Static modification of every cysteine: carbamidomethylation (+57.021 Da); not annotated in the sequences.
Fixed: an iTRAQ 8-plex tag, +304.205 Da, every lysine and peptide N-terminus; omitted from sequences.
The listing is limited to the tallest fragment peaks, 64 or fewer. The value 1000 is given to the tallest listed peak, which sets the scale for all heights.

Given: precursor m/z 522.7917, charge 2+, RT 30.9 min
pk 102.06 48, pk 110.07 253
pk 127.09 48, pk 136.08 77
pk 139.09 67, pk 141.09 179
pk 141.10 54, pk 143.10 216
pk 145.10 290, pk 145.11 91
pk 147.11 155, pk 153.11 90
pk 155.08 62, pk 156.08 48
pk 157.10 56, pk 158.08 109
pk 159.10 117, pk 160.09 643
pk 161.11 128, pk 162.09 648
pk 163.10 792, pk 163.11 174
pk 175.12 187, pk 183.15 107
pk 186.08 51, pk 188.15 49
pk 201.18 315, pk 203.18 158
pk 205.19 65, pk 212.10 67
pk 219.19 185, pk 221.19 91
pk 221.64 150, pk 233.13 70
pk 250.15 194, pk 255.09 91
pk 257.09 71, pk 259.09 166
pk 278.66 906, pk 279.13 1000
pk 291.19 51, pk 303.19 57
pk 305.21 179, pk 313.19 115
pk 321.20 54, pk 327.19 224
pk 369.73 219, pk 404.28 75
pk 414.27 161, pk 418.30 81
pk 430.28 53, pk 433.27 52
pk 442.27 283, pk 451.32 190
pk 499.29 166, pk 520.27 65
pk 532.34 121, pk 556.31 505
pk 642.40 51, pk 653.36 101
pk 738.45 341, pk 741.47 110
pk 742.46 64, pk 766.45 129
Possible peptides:
1) HGGPLPY [good]
Modifications: only the fixed ones
Molecular formula: C42[13C]7H73N12[15N]O12
Monoisotopic mass: 1043.5707 Da
Mass error: -1.8 ppm
Matched intensity: 30%
Bond coverage: 5 of 6
Termini: one end was not made by the enzyme
Residues the ladder does not order: P6-Y7
Peak labels: imm H = 110.07, imm Y = 136.08, internal GGP = 212.10, y2+ = 279.13, intact tag = 305.21, b4++ = 327.19, a1+ = 414.27, b1+ = 442.27, b2+ = 499.29, b3+ = 556.31, b4+ = 653.36, a5+ = 738.45, b5+ = 766.45

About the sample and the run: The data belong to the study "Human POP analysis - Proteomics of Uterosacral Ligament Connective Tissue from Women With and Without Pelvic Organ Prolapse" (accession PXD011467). The sample was prepared from Homo sapiens. Recorded for this sample: material: uterosacral ligament connective tissue. The digest was prepared with trypsin. MS used: Q Exactive.